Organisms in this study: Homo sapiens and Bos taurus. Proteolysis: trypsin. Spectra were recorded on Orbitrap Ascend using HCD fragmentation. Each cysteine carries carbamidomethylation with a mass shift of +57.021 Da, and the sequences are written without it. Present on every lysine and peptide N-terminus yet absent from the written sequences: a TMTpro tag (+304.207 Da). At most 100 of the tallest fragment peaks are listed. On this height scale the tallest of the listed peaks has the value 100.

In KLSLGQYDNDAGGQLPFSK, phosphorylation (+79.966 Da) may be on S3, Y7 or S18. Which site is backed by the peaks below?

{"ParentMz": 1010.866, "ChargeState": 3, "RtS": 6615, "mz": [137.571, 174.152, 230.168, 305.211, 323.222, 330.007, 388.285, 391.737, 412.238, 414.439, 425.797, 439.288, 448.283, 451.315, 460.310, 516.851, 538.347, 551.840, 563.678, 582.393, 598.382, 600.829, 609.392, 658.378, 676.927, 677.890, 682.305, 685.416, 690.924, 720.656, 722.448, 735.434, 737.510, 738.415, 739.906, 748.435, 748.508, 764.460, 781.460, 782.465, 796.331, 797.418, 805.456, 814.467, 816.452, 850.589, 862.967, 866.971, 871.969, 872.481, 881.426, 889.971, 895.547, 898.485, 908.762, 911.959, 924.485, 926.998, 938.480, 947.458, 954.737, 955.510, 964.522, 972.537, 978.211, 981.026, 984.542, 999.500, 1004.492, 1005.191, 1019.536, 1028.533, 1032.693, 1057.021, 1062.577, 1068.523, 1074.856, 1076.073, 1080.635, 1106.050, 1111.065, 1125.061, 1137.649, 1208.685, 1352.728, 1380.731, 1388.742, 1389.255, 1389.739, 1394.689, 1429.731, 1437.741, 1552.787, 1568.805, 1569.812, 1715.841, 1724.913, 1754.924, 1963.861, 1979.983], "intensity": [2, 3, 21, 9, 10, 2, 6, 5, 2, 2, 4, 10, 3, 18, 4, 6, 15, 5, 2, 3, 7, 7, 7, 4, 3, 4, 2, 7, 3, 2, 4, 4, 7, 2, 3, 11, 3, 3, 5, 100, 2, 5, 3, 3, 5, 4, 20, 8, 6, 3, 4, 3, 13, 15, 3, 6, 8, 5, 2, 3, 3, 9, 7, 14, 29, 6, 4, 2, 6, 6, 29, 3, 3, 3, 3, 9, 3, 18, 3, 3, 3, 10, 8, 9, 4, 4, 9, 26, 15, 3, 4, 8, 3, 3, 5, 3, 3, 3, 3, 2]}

For b6^2+ at 658.378 and y13 at 1715.841, S3 gives a match and placement on Y7 gives none. ion(s): y2 at 538.347, y4 at 782.465 and y5 at 895.547 | fits: S3 | does not fit: S18. The modification is on S3: KLS[Phospho]LGQYDNDAGGQLPFSK.

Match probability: 99%
Annotated peaks: 451.32 = y1; 538.35 = y2; 685.42 = y3; 782.47 = y4; 391.74 = y4^2+; 895.55 = y5; 448.28 = y5^2+; 1080.64 = y7; 1137.65 = y8; 1208.69 = y9; 1437.74 = y11; 1552.79 = y12; 1715.84 = y13; 737.51 = b1; 850.59 = b2; 425.80 = b2^2+; 658.38 = b6^2+; 739.91 = b7^2+; 797.42 = b8^2+; 911.96 = b10^2+; 947.46 = b11^2+; 1004.49 = b13^2+; 1068.52 = b14^2+; 1125.06 = b15^2+; 764.46 = y4-H2O; 460.31 = b3-H3PO4^2+; 1032.69 = b4-H3PO4; 516.85 = b4-H3PO4^2+; 609.39 = b6-H3PO4^2+; 690.92 = b7-H3PO4^2+; 748.44 = b8-H3PO4^2+; 805.46 = b9-H3PO4^2+; 1724.91 = b10-H3PO4; 862.97 = b10-H3PO4^2+; 898.49 = b11-H3PO4^2+; 938.48 = b11-H2O^2+; 927.00 = b12-H3PO4^2+; 955.51 = b13-H3PO4^2+; 1019.54 = b14-H3PO4^2+; 1076.07 = b15-H3PO4^2+; 978.21 = precursor-H3PO4^3+; 1005.19 = precursor-NH3^3+; 305.21 = tag ion